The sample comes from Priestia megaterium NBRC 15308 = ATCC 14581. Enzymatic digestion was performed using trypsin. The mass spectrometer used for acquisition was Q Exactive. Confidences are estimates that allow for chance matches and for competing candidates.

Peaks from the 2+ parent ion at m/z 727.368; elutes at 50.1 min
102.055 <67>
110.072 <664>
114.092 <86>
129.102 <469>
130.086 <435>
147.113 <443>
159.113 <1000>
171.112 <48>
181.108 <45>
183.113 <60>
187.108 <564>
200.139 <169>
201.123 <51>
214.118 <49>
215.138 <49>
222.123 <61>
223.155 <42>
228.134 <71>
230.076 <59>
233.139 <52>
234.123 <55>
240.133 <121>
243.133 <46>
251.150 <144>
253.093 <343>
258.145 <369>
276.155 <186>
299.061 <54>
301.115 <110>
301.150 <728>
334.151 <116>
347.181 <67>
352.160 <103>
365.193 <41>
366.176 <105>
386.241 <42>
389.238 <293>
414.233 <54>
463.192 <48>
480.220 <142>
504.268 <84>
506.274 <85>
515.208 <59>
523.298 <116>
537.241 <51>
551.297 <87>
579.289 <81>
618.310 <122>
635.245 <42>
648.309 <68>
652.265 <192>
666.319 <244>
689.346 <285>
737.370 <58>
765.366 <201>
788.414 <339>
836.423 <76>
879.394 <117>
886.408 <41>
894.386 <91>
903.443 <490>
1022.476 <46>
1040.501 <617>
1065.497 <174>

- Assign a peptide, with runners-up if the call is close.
  SVNLHDVANDLEK - very strong, 99%

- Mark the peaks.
  imm(E) (102.055) | imm(H) (110.072) | y1-18 (129.102) | y1-17 (130.086) | y1 (147.113) | a2 (159.113) | VA internal (171.112) | b2 (187.108) | NL-28 internal (200.139) | VN internal (214.118) | LE-28 internal (215.138) | LH-28 internal (223.155) | NL internal (228.134) | ND internal (230.076) | LE internal (243.133) | LH internal (251.150) | HD internal (253.093) | y2-18 (258.145) | y2 (276.155) | AND internal (301.115) | b3 (301.150) | HDV internal (352.160) | NLH internal (365.193) | LHD internal (366.176) | a4 (386.241) | y3 (389.238) | b4 (414.233) | NLHD internal (480.220) | y4 (504.268) | a5 (523.298) | b5 (551.297) | y5 (618.310) | b6-18 (648.309) | b6 (666.319) | y6 (689.346) | y7 (788.414) | b8 (836.423) | y8-17 (886.408) | y8 (903.443) | y9-18 (1022.476) | y9 (1040.501) | b10 (1065.497)